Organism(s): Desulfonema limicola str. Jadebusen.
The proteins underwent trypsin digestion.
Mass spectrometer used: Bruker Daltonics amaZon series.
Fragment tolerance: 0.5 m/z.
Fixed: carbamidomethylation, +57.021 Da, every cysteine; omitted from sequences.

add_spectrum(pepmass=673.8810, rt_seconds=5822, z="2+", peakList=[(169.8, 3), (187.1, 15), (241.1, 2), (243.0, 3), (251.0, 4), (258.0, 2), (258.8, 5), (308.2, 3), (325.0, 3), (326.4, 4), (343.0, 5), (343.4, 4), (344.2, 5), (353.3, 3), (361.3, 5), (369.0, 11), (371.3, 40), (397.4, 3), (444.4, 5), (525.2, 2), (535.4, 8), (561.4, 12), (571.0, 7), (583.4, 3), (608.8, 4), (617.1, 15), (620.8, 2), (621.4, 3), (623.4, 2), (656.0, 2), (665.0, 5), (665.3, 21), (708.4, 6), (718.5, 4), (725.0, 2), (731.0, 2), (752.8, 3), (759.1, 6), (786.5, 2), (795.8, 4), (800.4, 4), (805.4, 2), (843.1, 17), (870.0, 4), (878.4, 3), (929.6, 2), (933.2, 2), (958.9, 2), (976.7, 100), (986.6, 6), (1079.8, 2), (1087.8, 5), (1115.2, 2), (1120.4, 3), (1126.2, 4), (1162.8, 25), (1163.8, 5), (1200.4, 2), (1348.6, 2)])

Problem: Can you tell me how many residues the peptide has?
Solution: 13 residues in total.

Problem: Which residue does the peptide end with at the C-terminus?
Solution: Lysine [K].

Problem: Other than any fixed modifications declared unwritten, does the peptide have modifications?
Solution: No, none.

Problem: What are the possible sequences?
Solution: IAGEPGNFTVTLK (prob. 99%)

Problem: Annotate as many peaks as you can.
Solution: 361.3 y3 | 561.4 y5 | 708.4 y6 | 976.7 y9 | 1162.8 y11 | 617.1 y12++ | 371.3 b4 | 525.2 b6 | 786.5 b8 | 986.6 b10 | 353.3 b4-H2O | 621.4 b7-H2O | 665.0 prec-H2O++ | 1163.8 y11 isotope

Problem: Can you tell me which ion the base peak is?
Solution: m/z 976.7 is due to y9, that is, the last 9 residues (PGNFTVTLK), charge 1+.

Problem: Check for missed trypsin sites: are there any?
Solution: It has none.

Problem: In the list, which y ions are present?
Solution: y3, y5, y6, y9, y11 and y12.

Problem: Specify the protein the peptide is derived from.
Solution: Quinone interacting membrane bound oxidoreductase, subunit B (qmoB, A0A975GFQ6), residues 231 to 243.